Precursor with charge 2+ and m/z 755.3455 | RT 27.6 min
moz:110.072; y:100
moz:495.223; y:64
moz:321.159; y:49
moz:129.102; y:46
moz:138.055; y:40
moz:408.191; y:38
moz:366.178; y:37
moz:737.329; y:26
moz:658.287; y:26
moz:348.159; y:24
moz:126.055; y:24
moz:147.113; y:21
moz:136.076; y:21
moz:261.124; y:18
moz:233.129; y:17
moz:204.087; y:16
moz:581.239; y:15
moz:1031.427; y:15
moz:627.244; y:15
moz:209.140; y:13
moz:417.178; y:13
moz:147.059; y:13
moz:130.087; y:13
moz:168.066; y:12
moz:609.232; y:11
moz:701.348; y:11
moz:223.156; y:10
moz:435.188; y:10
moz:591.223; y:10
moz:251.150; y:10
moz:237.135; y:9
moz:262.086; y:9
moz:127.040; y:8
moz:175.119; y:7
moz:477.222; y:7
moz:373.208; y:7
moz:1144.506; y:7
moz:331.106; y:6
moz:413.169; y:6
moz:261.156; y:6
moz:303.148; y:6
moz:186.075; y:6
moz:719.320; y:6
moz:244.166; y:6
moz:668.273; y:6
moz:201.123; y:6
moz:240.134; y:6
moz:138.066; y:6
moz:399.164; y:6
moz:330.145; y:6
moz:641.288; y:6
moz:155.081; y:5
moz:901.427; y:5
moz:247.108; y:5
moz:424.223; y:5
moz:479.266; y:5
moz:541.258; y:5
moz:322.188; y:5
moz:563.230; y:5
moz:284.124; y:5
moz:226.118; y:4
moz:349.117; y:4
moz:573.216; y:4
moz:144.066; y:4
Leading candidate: DLHISC(cam)MTQYNK
Confidence: confident, 99%
Modifications: carbamidomethylation on C6; Molecular formula: C63H100N18O21S2; Calculated monoisotopic mass: 1508.6752 Da; Error: +0.8 ppm; Bond coverage: 6 of 11; Precursor neutral mass: 1508.676 Da
Identified fragments: 110.072 is Imm-H, 129.102 is y1-H2O, 130.087 is y1-NH3, 136.076 is Imm-Y, 147.113 is y1, 201.123 is a2, 261.156 is y2, 366.178 is b3, 424.223 is y3, 479.266 is b4, 641.288 is y10^2+, 1031.427 is y8, 1144.506 is y9

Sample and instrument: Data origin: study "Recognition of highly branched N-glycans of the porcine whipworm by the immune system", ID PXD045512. Biological source: Trichuris suis. Enzyme used for proteolysis: trypsin. MS/MS acquired on Q Exactive.